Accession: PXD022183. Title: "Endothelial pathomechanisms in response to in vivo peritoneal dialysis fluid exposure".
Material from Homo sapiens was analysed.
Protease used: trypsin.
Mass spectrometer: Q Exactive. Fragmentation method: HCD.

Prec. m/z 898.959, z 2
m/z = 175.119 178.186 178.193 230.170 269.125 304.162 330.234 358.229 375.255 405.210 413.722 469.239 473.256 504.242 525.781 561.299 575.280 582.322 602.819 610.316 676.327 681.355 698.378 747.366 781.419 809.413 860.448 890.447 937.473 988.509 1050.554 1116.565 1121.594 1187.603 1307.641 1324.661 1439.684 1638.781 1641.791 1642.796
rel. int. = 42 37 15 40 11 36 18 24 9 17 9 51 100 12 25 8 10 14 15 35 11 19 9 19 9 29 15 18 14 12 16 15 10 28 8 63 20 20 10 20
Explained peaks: 473.256: b2, 1324.661: y12, 175.119: y1, 230.170: whole tag, 304.162: y2, 610.316: b3, 809.413: b5, 1187.603: y11, 525.781: b7 2+, 358.229: b1, 1439.684: y13, 747.366: y7, 681.355: b4, 890.447: parent-NH3 2+, 330.234: a1, 1050.554: b7, 860.448: y8, 602.819: b9-H2O 2+, 1116.565: y10, 937.473: b6, 582.322: a3, 504.242: y4, 988.509: y9, 676.327: y6, 1121.594: b8, 575.280: y5, 781.419: a5, 561.299: b8 2+, 1307.641: y12-NH3
Likeliest peptide: (tmt)-QDHAQQLATAAEER
Estimated confidence: 99%
Intensity explained: 77%
Backbone bonds with an ion: 12 of 13
Source protein: Nuclear mitotic apparatus protein 1 (NUMA1, Q14980)
Species: Homo sapiens